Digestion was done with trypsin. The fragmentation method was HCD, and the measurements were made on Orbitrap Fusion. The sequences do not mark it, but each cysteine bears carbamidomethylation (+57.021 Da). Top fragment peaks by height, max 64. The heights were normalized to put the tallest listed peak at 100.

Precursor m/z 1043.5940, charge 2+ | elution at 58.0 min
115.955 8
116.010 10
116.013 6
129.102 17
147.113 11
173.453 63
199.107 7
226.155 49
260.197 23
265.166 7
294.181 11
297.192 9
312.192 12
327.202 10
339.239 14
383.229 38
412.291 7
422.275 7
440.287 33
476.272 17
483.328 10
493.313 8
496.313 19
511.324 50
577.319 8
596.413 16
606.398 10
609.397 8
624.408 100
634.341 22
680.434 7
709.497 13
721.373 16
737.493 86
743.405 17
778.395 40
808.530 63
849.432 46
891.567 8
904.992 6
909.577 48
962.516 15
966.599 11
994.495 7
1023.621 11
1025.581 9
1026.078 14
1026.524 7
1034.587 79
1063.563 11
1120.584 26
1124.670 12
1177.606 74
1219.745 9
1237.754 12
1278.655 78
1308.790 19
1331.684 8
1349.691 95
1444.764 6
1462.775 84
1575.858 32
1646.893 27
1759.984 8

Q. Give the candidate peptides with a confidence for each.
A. KPTIAILATGGTIAGSGTSELK
Reliability: 0.99
Competing matches: none found

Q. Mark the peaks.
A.
129.102  y1-H2O
147.113  y1
199.107  PT internal
226.155  b2
260.197  y2
294.181  PTI-H2O internal
312.192  PTI internal
327.202  b3
383.229  PTIA internal
412.291  a4
422.275  b4-H2O
440.287  b4
476.272  y4
483.328  a5
493.313  b5-H2O
496.313  PTIAI internal
511.324  b5
577.319  y5
596.413  a6
606.398  b6-H2O
609.397  PTIAIL internal
624.408  b6
634.341  y6
709.497  a7
721.373  y7
737.493  b7
778.395  y8
808.530  b8
849.432  y9
891.567  b9-H2O
904.992  b20-H2O++
909.577  b9
962.516  y10
966.599  b10
1023.621  b11
1034.587  precursor-H2O++
1063.563  y11
1120.584  y12
1124.670  b12
1177.606  y13
1219.745  b13-H2O
1237.754  b13
1278.655  y14
1308.790  b14
1331.684  y15-H2O
1349.691  y15
1444.764  y16-H2O
1462.775  y16
1575.858  y17
1646.893  y18
1759.984  y19

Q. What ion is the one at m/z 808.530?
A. m/z 808.530 is assigned as b8, that is, the first 8 residues (KPTIAILA), charge 1+.